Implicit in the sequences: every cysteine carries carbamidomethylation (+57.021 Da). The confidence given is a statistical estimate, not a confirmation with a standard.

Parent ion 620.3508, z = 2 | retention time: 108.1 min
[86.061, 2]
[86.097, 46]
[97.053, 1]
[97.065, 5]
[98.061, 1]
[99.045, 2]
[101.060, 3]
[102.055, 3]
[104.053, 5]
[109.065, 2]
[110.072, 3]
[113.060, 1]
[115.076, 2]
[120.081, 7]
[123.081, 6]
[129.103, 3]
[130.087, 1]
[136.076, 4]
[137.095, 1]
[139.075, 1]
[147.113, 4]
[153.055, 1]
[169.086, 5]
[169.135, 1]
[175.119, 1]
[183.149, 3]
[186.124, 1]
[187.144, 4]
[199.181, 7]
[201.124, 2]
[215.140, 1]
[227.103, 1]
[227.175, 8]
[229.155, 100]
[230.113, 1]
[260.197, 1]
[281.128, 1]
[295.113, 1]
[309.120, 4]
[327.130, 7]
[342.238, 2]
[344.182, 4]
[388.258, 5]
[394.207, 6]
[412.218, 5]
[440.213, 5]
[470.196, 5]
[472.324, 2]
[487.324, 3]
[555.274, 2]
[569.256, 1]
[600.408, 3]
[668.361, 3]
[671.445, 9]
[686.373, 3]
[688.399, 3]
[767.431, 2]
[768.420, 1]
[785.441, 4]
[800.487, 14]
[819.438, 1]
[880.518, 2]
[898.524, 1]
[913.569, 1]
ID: [Gln->pyro-Glu]-QNTIEALVGAIK
ID confidence: 99%
Runners-up: none in contention
PTMs: cyclisation to pyroglutamate on the N-terminus; Mass error: -0.0 ppm; Intensity explained: 35%; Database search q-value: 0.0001; Organism: Giardia intestinalis; Neutral mass: 1238.687 Da
Peak annotations:
[86.061, 2] unassigned
[86.097, 46] imm. L/I
[97.053, 1] unassigned
[97.065, 5] unassigned
[98.061, 1] unassigned
[99.045, 2] unassigned
[101.060, 3] unassigned
[102.055, 3] imm. E
[104.053, 5] unassigned
[109.065, 2] unassigned
[110.072, 3] unassigned
[113.060, 1] unassigned
[115.076, 2] unassigned
[120.081, 7] unassigned
[123.081, 6] unassigned
[129.103, 3] y1-H2O
[130.087, 1] y1-NH3
[136.076, 4] unassigned
[137.095, 1] unassigned
[139.075, 1] unassigned
[147.113, 4] y1
[153.055, 1] unassigned
[169.086, 5] unassigned
[169.135, 1] unassigned
[175.119, 1] unassigned
[183.149, 3] unassigned
[186.124, 1] unassigned
[187.144, 4] unassigned
[199.181, 7] unassigned
[201.124, 2] unassigned
[215.140, 1] unassigned
[227.103, 1] unassigned
[227.175, 8] unassigned
[229.155, 100] unassigned
[230.113, 1] unassigned
[260.197, 1] y2
[281.128, 1] unassigned
[295.113, 1] unassigned
[309.120, 4] b3-H2O
[327.130, 7] b3
[342.238, 2] unassigned
[344.182, 4] TIE internal
[388.258, 5] y4
[394.207, 6] unassigned
[412.218, 5] a4
[440.213, 5] b4
[470.196, 5] unassigned
[472.324, 2] unassigned
[487.324, 3] y5
[555.274, 2] unassigned
[569.256, 1] b5
[600.408, 3] y6
[668.361, 3] unassigned
[671.445, 9] y7
[686.373, 3] unassigned
[688.399, 3] unassigned
[767.431, 2] unassigned
[768.420, 1] unassigned
[785.441, 4] unassigned
[800.487, 14] y8
[819.438, 1] unassigned
[880.518, 2] unassigned
[898.524, 1] unassigned
[913.569, 1] y9

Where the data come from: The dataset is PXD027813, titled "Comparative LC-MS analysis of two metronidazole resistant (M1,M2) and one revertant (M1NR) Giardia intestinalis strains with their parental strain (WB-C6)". Organism: Giardia lamblia ATCC 50803. Recorded for this sample: material: trophozoite cells; medium: TYI-S-33; strain: WB-C6; genotype: parental, metronidazole sensitive. The proteins underwent trypsin digestion. Peptides were fragmented with HCD and the spectra were recorded on Q Exactive Plus.